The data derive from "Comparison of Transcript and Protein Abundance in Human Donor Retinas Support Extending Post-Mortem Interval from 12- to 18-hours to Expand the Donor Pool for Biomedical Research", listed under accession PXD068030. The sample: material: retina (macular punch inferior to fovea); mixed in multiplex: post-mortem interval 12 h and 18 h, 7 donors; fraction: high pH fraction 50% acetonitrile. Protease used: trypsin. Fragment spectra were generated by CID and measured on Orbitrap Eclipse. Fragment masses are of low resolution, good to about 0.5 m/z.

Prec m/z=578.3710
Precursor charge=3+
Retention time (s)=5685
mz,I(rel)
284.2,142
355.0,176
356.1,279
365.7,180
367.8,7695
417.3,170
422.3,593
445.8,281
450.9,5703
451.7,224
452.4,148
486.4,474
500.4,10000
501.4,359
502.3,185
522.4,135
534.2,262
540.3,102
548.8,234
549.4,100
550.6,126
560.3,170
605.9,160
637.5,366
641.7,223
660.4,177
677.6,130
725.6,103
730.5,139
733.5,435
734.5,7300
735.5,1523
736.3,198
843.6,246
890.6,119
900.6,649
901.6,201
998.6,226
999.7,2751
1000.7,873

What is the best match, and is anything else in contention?
[TMTpro]-LQAILGVPWK[TMTpro] (confident)

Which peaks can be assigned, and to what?
367.8 y3++
422.3 b5++
445.8 y5++
450.9 b6++
500.4 b7++
548.8 b8++
637.5 y2
734.5 y3
735.5 y3 isotope
843.6 b5
900.6 b6
901.6 b6 isotope
999.7 b7
1000.7 b7 isotope

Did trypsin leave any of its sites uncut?
Zero.

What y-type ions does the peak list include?
y2, y3 and y5.

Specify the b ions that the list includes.
b5, b6, b7 and b8.